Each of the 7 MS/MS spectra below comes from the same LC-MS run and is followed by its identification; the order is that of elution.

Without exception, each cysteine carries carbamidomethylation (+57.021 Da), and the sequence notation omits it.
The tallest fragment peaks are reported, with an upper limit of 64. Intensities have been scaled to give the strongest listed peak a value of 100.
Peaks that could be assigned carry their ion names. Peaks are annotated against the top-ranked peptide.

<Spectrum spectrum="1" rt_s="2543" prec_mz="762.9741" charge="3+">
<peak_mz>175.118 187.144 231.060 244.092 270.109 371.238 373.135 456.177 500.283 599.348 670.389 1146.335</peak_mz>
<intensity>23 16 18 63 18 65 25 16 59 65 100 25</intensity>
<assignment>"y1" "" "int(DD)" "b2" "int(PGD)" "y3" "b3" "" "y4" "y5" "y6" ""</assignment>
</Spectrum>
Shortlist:
1. NEEPGDADDDDDDDVAVEPVR | probable
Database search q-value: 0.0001
Observed mass: 2285.900 Da
Order not fixed by the main ion series: N1-E2, P4-V15, P19-V20

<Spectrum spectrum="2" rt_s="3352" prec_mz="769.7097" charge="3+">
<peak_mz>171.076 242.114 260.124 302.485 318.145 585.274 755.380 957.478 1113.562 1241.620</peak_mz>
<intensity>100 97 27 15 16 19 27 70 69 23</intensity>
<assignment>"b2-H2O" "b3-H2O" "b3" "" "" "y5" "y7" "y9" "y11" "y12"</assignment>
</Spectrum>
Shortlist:
1. STAYTVSVDAAQGVTTGISAHDR | probable
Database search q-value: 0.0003
Observed mass: 2306.107 Da
Order not fixed by the main ion series: S1-A3, Y4-A11, G13-V14, G17-I18, S19-R23

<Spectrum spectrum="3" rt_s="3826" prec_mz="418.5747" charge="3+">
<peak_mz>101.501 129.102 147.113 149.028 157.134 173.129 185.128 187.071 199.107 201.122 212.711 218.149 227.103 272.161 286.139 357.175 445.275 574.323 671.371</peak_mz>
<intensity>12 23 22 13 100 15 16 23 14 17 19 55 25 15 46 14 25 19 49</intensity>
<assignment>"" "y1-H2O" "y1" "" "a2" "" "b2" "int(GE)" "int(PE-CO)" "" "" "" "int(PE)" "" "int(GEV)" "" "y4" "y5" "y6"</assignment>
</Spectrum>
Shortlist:
1. AIGEVLPELQGK | probable
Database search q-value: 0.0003
From protein: Type I glyceraldehyde-3-phosphate dehydrogenase (gap, A0ACD4B9X8)
Residues: 216-227
Observed mass: 1252.702 Da
Order not fixed by the main ion series: A1-I2, G3-L6, L9-G11

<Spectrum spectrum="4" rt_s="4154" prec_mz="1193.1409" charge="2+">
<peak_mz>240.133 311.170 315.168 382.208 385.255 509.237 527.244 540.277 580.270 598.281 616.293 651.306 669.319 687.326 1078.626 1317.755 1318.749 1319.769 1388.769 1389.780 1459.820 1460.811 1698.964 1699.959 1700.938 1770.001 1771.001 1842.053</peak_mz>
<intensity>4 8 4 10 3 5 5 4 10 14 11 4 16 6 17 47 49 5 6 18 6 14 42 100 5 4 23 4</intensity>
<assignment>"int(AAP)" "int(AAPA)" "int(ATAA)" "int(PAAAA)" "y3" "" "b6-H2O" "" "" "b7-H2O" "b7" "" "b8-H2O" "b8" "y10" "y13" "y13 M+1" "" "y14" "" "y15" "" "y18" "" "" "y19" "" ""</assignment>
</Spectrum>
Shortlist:
1. AAETATAAPAAAAPAAPAPLEVSPLR | probable
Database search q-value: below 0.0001
Observed mass: 2384.267 Da
Order not fixed by the main ion series: A1-A7, P9-A11, P14-A16, P17-S23, P24-R26

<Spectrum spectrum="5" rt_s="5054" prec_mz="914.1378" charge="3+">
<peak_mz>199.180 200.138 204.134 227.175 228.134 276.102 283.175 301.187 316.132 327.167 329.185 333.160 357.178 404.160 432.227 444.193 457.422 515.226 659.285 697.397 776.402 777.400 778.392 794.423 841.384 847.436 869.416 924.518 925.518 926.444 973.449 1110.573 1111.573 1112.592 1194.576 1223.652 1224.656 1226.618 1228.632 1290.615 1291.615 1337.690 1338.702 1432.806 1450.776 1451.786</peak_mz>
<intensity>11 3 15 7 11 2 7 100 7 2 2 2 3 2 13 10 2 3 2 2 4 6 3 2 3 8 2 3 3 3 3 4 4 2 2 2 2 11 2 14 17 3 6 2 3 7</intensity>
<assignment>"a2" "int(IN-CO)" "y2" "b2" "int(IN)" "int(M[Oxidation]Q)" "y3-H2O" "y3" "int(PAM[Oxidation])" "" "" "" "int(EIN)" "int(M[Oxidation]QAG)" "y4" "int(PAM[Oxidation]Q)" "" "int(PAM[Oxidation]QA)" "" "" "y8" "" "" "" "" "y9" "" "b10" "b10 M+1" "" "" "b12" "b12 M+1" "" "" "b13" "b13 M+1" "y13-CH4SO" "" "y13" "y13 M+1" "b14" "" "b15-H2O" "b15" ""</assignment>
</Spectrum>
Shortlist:
1. LLSSGPQAGLGEINLPAM[Oxidation]QAGSSIMPGK | probable
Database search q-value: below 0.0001
From protein: Aspartate ammonia-lyase (PWF71_09765, A0AAJ5V9R9)
Residues: 303-330
Observed mass: 2739.392 Da
Order not fixed by the main ion series: S3-L10, G11-E12, P16-Q19, G21-I24, G27-K28

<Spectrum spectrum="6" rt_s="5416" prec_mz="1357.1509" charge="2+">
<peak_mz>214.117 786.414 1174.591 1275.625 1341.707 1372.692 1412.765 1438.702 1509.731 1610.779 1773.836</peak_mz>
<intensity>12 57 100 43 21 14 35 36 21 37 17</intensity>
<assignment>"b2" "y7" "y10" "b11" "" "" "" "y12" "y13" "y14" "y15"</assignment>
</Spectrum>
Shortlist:
1. NVLENPSWYTAYTPYQPEISQGR | probable
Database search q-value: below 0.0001
Observed mass: 2712.287 Da
Order not fixed by the main ion series: N1-V2, L3-W8, Y12-T13, P14-Q16, P17-R23

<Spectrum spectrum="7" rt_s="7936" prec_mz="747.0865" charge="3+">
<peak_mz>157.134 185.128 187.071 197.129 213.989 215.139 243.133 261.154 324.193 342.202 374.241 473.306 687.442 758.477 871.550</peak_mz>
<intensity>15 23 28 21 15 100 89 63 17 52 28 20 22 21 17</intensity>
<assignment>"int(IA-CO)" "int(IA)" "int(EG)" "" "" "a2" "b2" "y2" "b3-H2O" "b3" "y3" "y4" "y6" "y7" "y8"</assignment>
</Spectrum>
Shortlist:
1. ELVIIAEDVEGEALATLVLNK | probable
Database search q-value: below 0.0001
Observed mass: 2238.238 Da
Order not fixed by the main ion series: E1-L2, I4-A13, T16-L17, N20-K21

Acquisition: The sample derives from Microbacterium sp. Conditions of this sample: strain: HG3. The peptides come from proteins digested with trypsin. Data were collected on Q Exactive HF.